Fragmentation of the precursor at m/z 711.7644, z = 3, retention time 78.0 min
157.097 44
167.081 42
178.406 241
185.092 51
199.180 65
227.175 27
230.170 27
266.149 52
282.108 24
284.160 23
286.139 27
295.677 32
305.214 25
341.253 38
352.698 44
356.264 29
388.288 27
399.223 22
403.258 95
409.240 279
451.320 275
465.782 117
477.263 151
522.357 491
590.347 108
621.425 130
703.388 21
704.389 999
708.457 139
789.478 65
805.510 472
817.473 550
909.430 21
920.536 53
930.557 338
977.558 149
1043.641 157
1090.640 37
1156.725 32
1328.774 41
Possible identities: {"[+304.2071]-GDINILLIGDPSVAK[+304.2071]": "near certain"}
Calculated mass: 2132.2702 Da
Mass error: +0.5 ppm
Explained intensity: 84%
Protein match: DNA replication licensing factor MCM3 (MCM3, P25205)
Residues: 337-351
Measured neutral mass: 2132.271 Da
Explained peaks:
mz,ion
704.39,b4
817.47,b5
522.36,y2
805.51,y5
930.56,b6
451.32,y1
1043.64,b7
477.26,b2
977.56,y7
708.46,y4
621.43,y3
590.35,b3
403.26,y5++
789.48,a5
199.18,internal-IL-CO
920.54,y6
266.15,internal-PSV-H2O
185.09,internal-PS
157.10,internal-PS-CO
167.08,internal-PS-H2O
1328.77,b10
1090.64,y8
1156.73,b8
227.18,internal-IL
286.14,internal-IGD
305.21,whole tag
284.16,internal-PSV
399.22,internal-LIGD

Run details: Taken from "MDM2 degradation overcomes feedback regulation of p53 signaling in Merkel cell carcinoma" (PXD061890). organism=Homo sapiens. Peptides were generated by digestion with trypsin. MS/MS on Orbitrap Fusion Lumos, fragmentation by HCD.